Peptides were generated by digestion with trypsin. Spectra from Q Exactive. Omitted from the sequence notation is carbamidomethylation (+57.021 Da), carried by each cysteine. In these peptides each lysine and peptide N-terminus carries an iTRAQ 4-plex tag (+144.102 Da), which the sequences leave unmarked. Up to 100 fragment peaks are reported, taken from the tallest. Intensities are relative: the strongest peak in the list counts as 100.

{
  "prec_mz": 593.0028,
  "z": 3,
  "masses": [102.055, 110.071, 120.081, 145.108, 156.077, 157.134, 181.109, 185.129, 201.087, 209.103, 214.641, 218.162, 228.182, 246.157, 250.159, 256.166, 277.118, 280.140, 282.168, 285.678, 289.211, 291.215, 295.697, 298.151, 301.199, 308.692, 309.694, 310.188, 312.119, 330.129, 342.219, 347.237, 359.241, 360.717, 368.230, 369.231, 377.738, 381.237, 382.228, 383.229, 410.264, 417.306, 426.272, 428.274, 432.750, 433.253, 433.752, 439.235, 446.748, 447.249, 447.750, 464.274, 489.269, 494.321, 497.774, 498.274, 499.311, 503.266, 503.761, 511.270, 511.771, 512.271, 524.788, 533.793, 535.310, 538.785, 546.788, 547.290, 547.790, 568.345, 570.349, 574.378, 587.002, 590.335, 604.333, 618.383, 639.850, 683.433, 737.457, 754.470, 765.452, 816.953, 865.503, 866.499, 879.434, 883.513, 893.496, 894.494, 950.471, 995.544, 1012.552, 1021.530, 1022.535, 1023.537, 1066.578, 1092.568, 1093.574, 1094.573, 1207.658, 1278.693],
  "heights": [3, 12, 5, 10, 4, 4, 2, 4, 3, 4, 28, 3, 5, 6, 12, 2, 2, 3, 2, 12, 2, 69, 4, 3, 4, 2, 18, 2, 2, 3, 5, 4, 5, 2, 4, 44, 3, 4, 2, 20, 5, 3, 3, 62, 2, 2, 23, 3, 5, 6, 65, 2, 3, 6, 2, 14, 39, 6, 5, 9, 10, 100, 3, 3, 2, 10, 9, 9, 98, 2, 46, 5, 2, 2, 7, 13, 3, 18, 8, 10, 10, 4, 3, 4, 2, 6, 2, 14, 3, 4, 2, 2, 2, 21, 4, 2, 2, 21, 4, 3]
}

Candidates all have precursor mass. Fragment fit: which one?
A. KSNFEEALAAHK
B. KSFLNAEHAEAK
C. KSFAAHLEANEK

A, sequence KSNFEEALAAHK.

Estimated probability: 99%
Peak identities:
mz,ion
102.06,imm E
110.07,imm H
120.08,imm F
145.11,cleaved tag
157.13,internal-AL-CO
181.11,internal-AH-CO
185.13,internal-AL
201.09,internal-EA
209.10,internal-AH
214.64,y2^2+
250.16,y3^2+
256.17,internal-ALA
277.12,internal-FE
280.14,internal-AAH
285.68,y4^2+
291.22,y1
309.69,b3^2+
312.12,internal-EEA-H2O
330.13,internal-EEA
342.22,y5^2+
377.74,y6^2+
383.23,b4^2+
410.26,y2-H2O
417.31,b1
428.27,y2
433.25,y7-H2O^2+
439.24,b5-NH3^2+
447.75,b5^2+
497.77,y8-H2O^2+
499.31,y3
503.27,b6-H2O^2+
503.76,b6-NH3^2+
512.27,b6^2+
538.79,b7-H2O^2+
547.79,b7^2+
570.35,y4
587.00,p-H2O^3+
604.33,b8^2+
618.38,b3
639.85,b9^2+
683.43,y5
737.46,a4
754.47,y6
765.45,b4
865.50,y7-H2O
866.50,a5
883.51,y7
894.49,b5
995.54,a6
1012.55,y8
1023.54,b6
1066.58,a7
1094.57,b7
1207.66,b8
1278.69,b9